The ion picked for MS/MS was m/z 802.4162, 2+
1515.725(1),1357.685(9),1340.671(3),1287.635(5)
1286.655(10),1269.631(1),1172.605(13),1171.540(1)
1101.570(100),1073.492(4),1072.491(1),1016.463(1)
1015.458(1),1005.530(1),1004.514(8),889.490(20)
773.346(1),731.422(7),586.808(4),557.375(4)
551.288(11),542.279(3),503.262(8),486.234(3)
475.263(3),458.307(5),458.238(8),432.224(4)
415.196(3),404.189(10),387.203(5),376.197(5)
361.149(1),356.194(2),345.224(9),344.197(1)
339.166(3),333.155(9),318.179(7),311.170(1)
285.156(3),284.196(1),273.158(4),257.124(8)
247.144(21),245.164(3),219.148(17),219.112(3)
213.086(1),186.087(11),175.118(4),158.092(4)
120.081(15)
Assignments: 175.118 -> y1, 345.224 -> y3, 458.307 -> y4, 557.375 -> y5, 731.422 -> y6, 889.490 -> y8, 1004.514 -> y9, 1101.570 -> y10, 551.288 -> y10++, 1172.605 -> y11, 586.808 -> y11++, 1286.655 -> y12, 1357.685 -> y13, 247.144 -> b2, 318.179 -> b3, 432.224 -> b4, 503.262 -> b5, 158.092 -> y1-NH3, 542.279 -> y10-H2O++, 1269.631 -> y12-NH3, 1340.671 -> y13-NH3, 415.196 -> b4-NH3, 486.234 -> b5-NH3, 219.148 -> a2, 475.263 -> a5, 186.087 -> internal AN, 213.086 -> internal PD, 219.112 -> internal FA, 257.124 -> internal ANA, 284.196 -> internal IGL, 333.155 -> internal FAN, 387.203 -> internal C(+71.04)VI, 404.189 -> internal FANA, 120.081 -> imm F
Assignment: VFANAPDSAC(+71.04)VIGLR
Estimated confidence: 75%
Other possibilities: none
Measured neutral mass: 1602.818 Da

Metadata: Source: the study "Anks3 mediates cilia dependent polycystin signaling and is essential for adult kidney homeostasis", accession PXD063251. The sample analysed here came from Mus musculus. Experimental condition: strain: Pkd1 flox/flox; Pax8rtTA; TetOCre; material: primary kidney cell culture; extract: anti-Anks3 immunoprecipitate, 75 kDa gel band. Cleavage enzyme: trypsin. The spectra were recorded on Q Exactive Plus.